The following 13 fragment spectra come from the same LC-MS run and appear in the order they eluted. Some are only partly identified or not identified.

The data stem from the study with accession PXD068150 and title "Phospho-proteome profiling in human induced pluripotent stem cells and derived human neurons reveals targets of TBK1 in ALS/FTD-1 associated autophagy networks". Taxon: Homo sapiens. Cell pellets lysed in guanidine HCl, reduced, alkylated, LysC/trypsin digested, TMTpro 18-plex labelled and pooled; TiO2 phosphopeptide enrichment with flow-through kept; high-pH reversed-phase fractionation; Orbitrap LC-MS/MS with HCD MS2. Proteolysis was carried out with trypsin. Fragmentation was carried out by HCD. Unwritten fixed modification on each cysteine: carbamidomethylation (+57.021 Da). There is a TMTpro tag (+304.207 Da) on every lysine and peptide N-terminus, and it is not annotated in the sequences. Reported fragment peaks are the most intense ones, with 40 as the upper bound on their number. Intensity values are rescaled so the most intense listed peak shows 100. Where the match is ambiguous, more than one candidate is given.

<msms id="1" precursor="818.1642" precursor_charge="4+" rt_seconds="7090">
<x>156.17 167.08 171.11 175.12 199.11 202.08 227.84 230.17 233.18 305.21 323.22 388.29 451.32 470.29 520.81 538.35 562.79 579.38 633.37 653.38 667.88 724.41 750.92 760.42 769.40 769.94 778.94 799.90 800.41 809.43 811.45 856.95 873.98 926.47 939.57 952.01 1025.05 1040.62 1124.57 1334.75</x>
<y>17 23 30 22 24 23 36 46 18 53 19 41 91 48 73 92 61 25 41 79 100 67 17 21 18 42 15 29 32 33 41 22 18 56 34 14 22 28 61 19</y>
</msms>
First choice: KSDTPQS(+79.97)PSLNSSQPTN(+0.98)SADSK (confidence 90%)
Error: -0.2 ppm; Taxon: Homo sapiens; Order not fixed by the main ion series: K1-D3, P5-Q6, S7-Q14, P15-T16
Matched peaks:
- 171.11: int TP-CO
- 199.11: int TP
- 202.08: int NS
- 305.21: tag ion
- 451.32: y(1)
- 470.29: b(3)²⁺
- 520.81: b(4)²⁺
- 538.35: y(2)
- 562.79: y(8)²⁺
- 633.37: b(6)²⁺
- 653.38: y(3)
- 667.88: b(7)-H3PO4²⁺
- 724.41: y(4)
- 799.90: b(9)-H2O²⁺
- 800.41: b(9)-H2O²⁺ 13C
- 811.45: y(5)
- 926.47: y(6)
- 939.57: b(3)
- 1040.62: b(4)
- 1124.57: y(8)
- 1334.75: b(7)-H3PO4

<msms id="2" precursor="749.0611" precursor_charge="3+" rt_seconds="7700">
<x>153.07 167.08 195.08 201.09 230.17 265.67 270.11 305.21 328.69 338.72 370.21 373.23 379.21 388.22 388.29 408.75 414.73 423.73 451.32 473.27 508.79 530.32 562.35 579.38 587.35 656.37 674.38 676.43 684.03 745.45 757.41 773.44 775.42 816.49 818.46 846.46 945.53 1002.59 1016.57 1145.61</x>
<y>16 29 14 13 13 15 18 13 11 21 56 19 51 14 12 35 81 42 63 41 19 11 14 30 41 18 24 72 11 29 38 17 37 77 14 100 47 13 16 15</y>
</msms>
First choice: no confident match

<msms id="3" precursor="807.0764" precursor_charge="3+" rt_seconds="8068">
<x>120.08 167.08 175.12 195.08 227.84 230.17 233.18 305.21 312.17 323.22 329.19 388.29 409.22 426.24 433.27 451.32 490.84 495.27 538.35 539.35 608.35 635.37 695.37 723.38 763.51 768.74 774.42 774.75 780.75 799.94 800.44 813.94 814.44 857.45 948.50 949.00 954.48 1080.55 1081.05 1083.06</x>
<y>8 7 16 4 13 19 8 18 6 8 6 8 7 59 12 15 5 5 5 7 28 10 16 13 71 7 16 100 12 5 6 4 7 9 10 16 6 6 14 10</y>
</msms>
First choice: QFDASTPKN(+0.98)DIS(+79.97)PPGR (confidence 90%)
Error: -0.2 ppm; Taxon: Homo sapiens; Order not fixed by the main ion series: F2-D3, A4-T6, P7-N9, I11-S12, P14-G15
Matched peaks:
- 120.08: Imm-F
- 175.12: y(1)
- 305.21: tag ion
- 312.17: y(3)-NH3
- 329.19: y(3)
- 409.22: y(4)-NH3
- 426.24: y(4)
- 433.27: b(1)
- 495.27: y(5)-H3PO4
- 608.35: y(6)-H3PO4
- 695.37: b(3)
- 723.38: y(7)-H3PO4
- 774.42: precursor-H3PO4³⁺
- 799.94: b(9)²⁺
- 800.44: b(9)²⁺ 13C
- 813.94: y(13)-H3PO4²⁺
- 814.44: y(13)-H3PO4²⁺ 13C
- 857.45: b(10)²⁺
- 948.50: b(12)-H3PO4²⁺
- 949.00: b(12)-H3PO4²⁺ 13C
- 954.48: b(6)

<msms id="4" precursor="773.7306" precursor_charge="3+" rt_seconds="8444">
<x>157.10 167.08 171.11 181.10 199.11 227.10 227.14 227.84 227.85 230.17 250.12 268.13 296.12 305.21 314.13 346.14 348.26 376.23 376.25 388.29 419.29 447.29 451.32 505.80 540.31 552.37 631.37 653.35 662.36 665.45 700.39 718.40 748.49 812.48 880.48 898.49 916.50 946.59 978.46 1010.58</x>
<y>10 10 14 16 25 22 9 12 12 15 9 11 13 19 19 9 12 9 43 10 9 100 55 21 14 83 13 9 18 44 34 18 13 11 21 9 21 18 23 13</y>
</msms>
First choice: AAPSSPTPES(+79.97)PTM(+15.99)LTK (confidence 95%)
Error: -1.1 ppm; Taxon: Homo sapiens; Order not fixed by the main ion series: P3-S4, P6-T7, P8-S10, P11-T12
Matched peaks:
- 171.11: int PT-CO
- 181.10: int PT-H2O
- 199.11: int PT
- 227.10: int PE
- 305.21: tag ion
- 346.14: int PTM(+15.99)
- 348.26: a(1)
- 376.25: b(1)
- 419.29: a(2)
- 447.29: b(2)
- 451.32: y(1)
- 505.80: y(6)²⁺
- 540.31: y(7)-H3PO4²⁺
- 552.37: y(2)
- 631.37: b(4)
- 653.35: y(9)-H3PO4²⁺
- 665.45: y(3)
- 700.39: b(5)-H2O
- 718.40: b(5)
- 748.49: y(4)-CH4SO
- 812.48: y(4)
- 898.49: b(7)-H2O
- 916.50: b(7)
- 946.59: y(6)-CH4SO
- 1010.58: y(6)

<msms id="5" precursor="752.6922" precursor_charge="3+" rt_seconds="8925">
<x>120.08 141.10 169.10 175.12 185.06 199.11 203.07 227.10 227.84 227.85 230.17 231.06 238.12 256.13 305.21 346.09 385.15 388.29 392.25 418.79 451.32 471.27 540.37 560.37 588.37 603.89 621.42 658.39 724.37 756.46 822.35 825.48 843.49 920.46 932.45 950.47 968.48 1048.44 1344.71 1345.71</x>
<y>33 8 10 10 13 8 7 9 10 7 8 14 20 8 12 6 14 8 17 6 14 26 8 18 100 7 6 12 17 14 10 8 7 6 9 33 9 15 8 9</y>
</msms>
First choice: SPVPASM(+15.99)FAPEPSS(+79.97)PGAAR (confidence 80%); alternatively SPVPASM(+15.99)FAPEPS(+79.97)SPGAAR (confidence 10%)
The site of the modification is ambiguous.
Taxon: Homo sapiens
Matched peaks (best match):
- 120.08: Imm-F
- 141.10: int PA-CO
- 169.10: int PA
- 175.12: y(1)
- 199.11: int PE-CO
- 227.10: int PE
- 238.12: int PAS-H2O
- 256.13: int PAS
- 305.21: tag ion
- 392.25: b(1)
- 471.27: y(5)
- 560.37: a(3)
- 588.37: b(3)
- 724.37: y(8)-H3PO4
- 756.46: b(5)
- 822.35: y(8)
- 825.48: b(6)-H2O
- 843.49: b(6)
- 950.47: y(10)-H3PO4
- 1048.44: y(10)

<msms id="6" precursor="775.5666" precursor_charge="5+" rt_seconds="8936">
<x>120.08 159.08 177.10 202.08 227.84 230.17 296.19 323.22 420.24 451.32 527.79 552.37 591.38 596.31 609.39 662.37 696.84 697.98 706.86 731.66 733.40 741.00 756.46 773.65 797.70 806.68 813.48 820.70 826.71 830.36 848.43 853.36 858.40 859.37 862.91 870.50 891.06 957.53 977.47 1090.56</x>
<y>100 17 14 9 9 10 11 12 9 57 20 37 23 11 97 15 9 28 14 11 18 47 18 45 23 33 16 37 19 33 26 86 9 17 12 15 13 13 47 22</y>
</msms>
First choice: EDGELEEGELEDDGAEETQDTSGGPERSRK as its M+1 isotope (confidence 60%)
Matched peaks:
- 451.32: y(1)
- 848.43: b(5)
- 977.47: b(6)

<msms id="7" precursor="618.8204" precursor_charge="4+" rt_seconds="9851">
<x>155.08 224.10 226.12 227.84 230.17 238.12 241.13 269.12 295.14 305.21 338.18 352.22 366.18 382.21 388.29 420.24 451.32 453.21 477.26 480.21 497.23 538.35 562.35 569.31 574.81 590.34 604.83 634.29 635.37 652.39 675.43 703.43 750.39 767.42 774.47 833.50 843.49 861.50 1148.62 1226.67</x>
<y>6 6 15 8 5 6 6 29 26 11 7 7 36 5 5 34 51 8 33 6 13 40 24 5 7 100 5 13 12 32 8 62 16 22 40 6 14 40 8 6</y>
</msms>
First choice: N(+0.98)GILASPQS(+79.97)APGNLDNSK (confidence 75%)
Matched peaks:
- 155.08: int PG
- 226.12: int PQ
- 269.12: int PGN
- 305.21: tag ion
- 382.21: int PGNL
- 420.24: b(1)
- 451.32: y(1)
- 477.26: b(2)
- 497.23: int PGNLD
- 538.35: y(2)
- 562.35: a(3)
- 574.81: y(8)²⁺
- 590.34: b(3)
- 635.37: y(3)-NH3
- 652.39: y(3)
- 675.43: a(4)
- 703.43: b(4)
- 750.39: y(4)-NH3
- 767.42: y(4)
- 774.47: b(5)
- 833.50: a(6)
- 843.49: b(6)-H2O
- 861.50: b(6)
- 1148.62: y(8)
- 1226.67: b(10)-H3PO4

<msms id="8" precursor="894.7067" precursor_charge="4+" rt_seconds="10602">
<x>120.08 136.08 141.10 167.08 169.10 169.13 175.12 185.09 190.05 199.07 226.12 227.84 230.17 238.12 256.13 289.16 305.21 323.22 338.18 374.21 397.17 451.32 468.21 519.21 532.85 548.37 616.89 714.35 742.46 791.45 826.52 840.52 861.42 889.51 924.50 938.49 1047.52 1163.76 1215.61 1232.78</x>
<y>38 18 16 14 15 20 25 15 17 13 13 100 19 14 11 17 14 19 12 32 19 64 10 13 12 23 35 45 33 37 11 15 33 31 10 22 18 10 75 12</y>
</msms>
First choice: KVEVVS(+79.97)PAT(+79.97)PVPSETAPASVFPQN(+0.98)GAAR (confidence 85%)
Error: +0.2 ppm; Taxon: Homo sapiens; Order not fixed by the main ion series: K1-V4, S6-V11, P12-A16, P17-A18, S19-V20, P22-N24, G25-A27
Matched peaks:
- 120.08: Imm-F
- 141.10: int PA-CO
- 167.08: int PS-H2O
- 169.10: int PA
- 175.12: y(1)
- 185.09: int PS
- 226.12: int PQ
- 238.12: int PAS-H2O
- 256.13: int PAS
- 305.21: tag ion
- 374.21: y(4)
- 532.85: b(4)²⁺
- 616.89: b(6)-H3PO4²⁺
- 714.35: y(7)
- 791.45: b(9)-H3PO4²⁺
- 861.42: y(8)
- 889.51: b(11)-H3PO4²⁺
- 938.49: b(11)²⁺
- 1047.52: y(10)
- 1163.76: b(5)
- 1215.61: y(12)
- 1232.78: b(6)-H3PO4

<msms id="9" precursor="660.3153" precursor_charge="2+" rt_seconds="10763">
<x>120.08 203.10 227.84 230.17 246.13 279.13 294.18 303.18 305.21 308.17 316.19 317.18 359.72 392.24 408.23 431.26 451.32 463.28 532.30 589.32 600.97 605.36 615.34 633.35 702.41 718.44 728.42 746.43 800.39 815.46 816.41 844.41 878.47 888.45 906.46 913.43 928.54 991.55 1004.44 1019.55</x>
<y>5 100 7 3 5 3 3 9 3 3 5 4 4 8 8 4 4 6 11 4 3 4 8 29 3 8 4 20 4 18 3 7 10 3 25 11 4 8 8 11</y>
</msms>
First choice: SAS(+79.97)TLCLPS (confidence 90%); alternatively SAST(+79.97)LCLPS (confidence 10%)
The site of the modification is ambiguous.
Error: -0.3 ppm; Order not fixed by the main ion series: S3-L5, P8-S9
Matched peaks (best match):
- 203.10: y(2)
- 305.21: tag ion
- 316.19: y(3)
- 392.24: b(1)
- 463.28: b(2)
- 532.30: b(3)-H3PO4
- 633.35: b(4)-H3PO4
- 746.43: b(5)-H3PO4
- 816.41: a(5)
- 844.41: b(5)
- 906.46: b(6)-H3PO4
- 1004.44: b(6)
- 1019.55: b(7)-H3PO4

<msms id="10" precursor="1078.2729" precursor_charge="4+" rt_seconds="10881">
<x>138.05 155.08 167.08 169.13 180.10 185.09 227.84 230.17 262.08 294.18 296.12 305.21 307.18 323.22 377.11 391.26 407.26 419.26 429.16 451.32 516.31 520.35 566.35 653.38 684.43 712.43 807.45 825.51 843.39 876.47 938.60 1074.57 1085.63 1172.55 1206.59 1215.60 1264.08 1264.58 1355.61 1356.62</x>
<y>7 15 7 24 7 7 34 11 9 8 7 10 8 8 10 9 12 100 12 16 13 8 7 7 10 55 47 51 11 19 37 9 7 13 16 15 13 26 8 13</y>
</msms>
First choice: NPPVLIM(+15.99)NDSEGPVPSEDFSGAVLSHQPTS(+79.97)PGSKD (confidence 85%)
Error: -2.8 ppm; Taxon: Homo sapiens; Order not fixed by the main ion series: P3-V4, N8-V14, P15-Q27, P28-S30, P31-G32, K34-D35
Matched peaks:
- 155.08: int GP
- 167.08: int PS-H2O
- 185.09: int PS
- 262.08: int M(+15.99)N
- 294.18: int PPV
- 305.21: tag ion
- 377.11: int M(+15.99)ND
- 391.26: a(1)
- 407.26: int PPVL
- 419.26: b(1)
- 429.16: int PSED
- 516.31: b(2)
- 520.35: int PPVLI
- 566.35: y(2)
- 653.38: y(3)
- 684.43: a(4)
- 712.43: b(4)
- 807.45: y(5)
- 825.51: b(5)
- 876.47: y(6)-H3PO4
- 938.60: b(6)
- 1074.57: y(8)-H3PO4
- 1085.63: b(7)
- 1172.55: y(8)
- 1264.08: y(21)²⁺
- 1264.58: y(21)²⁺ 13C

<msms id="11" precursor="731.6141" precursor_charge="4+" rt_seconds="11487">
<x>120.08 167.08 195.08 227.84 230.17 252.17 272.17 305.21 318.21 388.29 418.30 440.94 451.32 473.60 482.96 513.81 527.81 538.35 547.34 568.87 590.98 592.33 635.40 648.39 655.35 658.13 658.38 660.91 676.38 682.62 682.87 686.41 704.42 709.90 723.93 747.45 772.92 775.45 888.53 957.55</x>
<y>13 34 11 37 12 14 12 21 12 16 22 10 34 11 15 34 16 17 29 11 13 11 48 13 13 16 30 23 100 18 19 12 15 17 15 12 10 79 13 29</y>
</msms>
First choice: IEEVLS(+79.97)PEGS(+79.97)PSKS(+79.97)PSK (confidence 95%)
Error: +0.7 ppm; Taxon: Homo sapiens; Order not fixed by the main ion series: S6-S10, P11-S14
Matched peaks:
- 305.21: tag ion
- 318.21: y(3)²⁺
- 418.30: b(1)
- 451.32: y(1)
- 473.60: y(7)³⁺
- 538.35: y(2)
- 547.34: b(2)
- 568.87: y(5)-H3PO4²⁺
- 635.40: y(3)
- 648.39: a(3)
- 660.91: y(7)-H3PO4²⁺
- 676.38: b(3)
- 704.42: y(4)-H3PO4
- 709.90: y(7)²⁺
- 747.45: a(4)
- 772.92: y(9)-H3PO4²⁺
- 775.45: b(4)
- 888.53: b(5)
- 957.55: b(6)-H3PO4

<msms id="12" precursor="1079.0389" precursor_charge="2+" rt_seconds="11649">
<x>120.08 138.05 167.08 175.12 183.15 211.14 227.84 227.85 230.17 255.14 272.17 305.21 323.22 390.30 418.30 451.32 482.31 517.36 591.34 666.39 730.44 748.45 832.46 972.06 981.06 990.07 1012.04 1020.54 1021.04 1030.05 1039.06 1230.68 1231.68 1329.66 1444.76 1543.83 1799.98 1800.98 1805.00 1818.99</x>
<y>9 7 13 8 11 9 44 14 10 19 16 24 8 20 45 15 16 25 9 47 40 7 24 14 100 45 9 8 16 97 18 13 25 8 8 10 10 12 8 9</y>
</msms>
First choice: IVSGS(+79.97)PISTPS(+79.97)PSPLPR as its M+1 isotope (confidence 80%); alternatively IVS(+79.97)GSPISTPS(+79.97)PSPLPR as its M+1 isotope (confidence 10%)
The site of the modification is ambiguous.
Taxon: Homo sapiens
Matched peaks (best match):
- 175.12: y(1)
- 255.14: y(2)-NH3
- 272.17: y(2)
- 305.21: tag ion
- 390.30: a(1)
- 418.30: b(1)
- 482.31: y(4)
- 517.36: b(2)
- 666.39: y(6)
- 730.44: b(5)-H3PO4
- 832.46: y(8)-H3PO4
- 1020.54: b(7)-H2O
- 1230.68: y(12)-H3PO4
- 1231.68: y(12)-H3PO4 13C

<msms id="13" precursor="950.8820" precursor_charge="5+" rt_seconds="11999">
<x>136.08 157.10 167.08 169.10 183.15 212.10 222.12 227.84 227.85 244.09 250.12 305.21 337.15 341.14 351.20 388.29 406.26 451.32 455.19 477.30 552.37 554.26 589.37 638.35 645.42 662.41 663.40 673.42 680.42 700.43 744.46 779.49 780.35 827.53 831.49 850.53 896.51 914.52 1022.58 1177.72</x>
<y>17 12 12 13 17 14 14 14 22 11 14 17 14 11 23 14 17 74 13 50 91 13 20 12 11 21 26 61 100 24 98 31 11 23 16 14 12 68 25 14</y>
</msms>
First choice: TAPVAST(+79.97)PSST(+79.97)PIPALS(+79.97)PPTKVPEPNENVGDAVQTK (confidence 25%); alternatively TAPVAST(+79.97)PS(+79.97)STPIPALS(+79.97)PPTKVPEPNENVGDAVQTK (confidence 10%); alternatively TAPVAST(+79.97)PSS(+79.97)TPIPALS(+79.97)PPTKVPEPNENVGDAVQTK (confidence 10%); alternatively TAPVAST(+79.97)PSS(+79.97)T(+79.97)PIPALSPPTKVPEPNENVGDAVQTK (confidence 5%)
The site of the modification is ambiguous.
Matched peaks (best match):
- 157.10: int VG
- 169.10: int AP
- 212.10: int PN
- 244.09: int NE
- 305.21: tag ion
- 341.14: int EPN
- 406.26: b(1)
- 451.32: y(1)
- 455.19: int PNEN
- 477.30: b(2)
- 552.37: y(2)
- 554.26: int PNENV
- 645.42: a(4)
- 662.41: y(3)-H2O
- 663.40: y(3)-NH3
- 673.42: b(4)
- 680.42: y(3)
- 744.46: b(5)
- 779.49: y(4)
- 827.53: int PPTKV
- 831.49: b(6)
- 850.53: y(5)
- 914.52: b(7)-H3PO4
- 1022.58: y(7)